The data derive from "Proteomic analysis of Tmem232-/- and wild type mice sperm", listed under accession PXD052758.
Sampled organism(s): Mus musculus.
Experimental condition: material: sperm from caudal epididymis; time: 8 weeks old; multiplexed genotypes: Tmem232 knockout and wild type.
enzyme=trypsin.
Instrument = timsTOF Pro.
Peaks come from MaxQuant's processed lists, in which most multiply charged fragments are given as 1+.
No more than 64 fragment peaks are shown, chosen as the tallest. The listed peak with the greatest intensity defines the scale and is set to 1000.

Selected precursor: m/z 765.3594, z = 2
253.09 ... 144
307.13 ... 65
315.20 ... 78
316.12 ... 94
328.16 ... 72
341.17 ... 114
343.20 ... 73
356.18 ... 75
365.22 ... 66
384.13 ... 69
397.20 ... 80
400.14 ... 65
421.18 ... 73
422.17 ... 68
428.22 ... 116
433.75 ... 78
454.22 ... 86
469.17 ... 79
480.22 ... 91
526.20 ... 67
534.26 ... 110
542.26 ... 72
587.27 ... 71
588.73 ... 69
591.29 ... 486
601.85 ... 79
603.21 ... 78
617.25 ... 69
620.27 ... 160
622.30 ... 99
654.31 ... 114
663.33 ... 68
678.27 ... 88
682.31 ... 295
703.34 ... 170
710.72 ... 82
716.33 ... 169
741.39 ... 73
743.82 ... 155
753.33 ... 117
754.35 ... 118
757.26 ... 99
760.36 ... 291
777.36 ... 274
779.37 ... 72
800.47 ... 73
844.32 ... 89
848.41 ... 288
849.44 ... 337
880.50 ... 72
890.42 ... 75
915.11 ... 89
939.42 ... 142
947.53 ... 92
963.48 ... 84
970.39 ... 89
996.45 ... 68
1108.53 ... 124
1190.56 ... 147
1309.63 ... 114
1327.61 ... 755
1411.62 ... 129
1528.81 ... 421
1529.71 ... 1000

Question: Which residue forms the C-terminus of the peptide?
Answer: K (lysine).

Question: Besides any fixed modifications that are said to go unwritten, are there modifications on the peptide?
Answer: The answer is yes: carbamidomethylation on C12.

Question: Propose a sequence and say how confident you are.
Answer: TTHDNLAWGLNC(+57.02)K
Reliability: high

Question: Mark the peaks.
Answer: 421.18 -> y3, 534.26 -> y4, 591.29 -> y5, 777.36 -> y6, 848.41 -> y7, 1190.56 -> y10, 1327.61 -> y11, 682.31 -> b6, 939.42 -> b8, 996.45 -> b9, 587.27 -> y10-17^2, 1411.62 -> y12-17, 654.31 -> a6, 1529.71 -> p, 428.22 -> internal LAWG, 480.22 -> internal HDNL

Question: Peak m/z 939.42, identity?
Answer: m/z 939.42, ion b8, the first 8 residues (TTHDNLAW), charge 1+.